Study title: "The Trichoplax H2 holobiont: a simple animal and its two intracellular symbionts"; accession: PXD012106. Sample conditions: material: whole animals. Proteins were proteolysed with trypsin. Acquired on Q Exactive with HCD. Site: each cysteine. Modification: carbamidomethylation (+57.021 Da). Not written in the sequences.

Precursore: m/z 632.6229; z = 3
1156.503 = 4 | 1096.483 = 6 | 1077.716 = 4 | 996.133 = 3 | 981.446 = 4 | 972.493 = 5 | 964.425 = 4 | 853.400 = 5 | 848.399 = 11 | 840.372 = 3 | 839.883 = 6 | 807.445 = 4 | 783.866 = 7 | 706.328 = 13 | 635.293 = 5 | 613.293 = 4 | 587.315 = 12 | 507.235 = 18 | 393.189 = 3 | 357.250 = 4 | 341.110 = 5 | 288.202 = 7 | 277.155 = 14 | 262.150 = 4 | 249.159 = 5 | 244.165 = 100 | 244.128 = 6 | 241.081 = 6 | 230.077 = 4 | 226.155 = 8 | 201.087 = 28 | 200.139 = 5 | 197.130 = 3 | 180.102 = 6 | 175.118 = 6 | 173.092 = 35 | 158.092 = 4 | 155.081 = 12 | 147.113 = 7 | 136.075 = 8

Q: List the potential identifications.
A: AEEDNIKDQFAQNMSR
Probability: 0.99

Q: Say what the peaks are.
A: 173.092 a2 | 201.087 b2 | 507.235 y4 | 706.328 y6 | 848.399 y14^2 | 783.866 y13^2 | 175.118 y1 | 839.883 y14-NH3^2 | 1096.483 y9 | 635.293 y5 | 853.400 y7 | 158.092 y1-NH3 | 262.150 y2 | 964.425 y8-NH3 | 981.446 y8 | 393.189 y3

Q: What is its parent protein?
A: DSBA-like thioredoxin domain-containing protein (TRIADDRAFT_63921, B3RTU8, Trichoplax adhaerens), residues 329 to 344.

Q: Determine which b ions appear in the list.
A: b2.

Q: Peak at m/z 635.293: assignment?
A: Peak at m/z 635.293, assigned y5: the last 5 residues (QNMSR), charge 1+.

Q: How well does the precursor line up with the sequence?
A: Referenced to the computed m/z of 632.6233, the error is -0.6 ppm.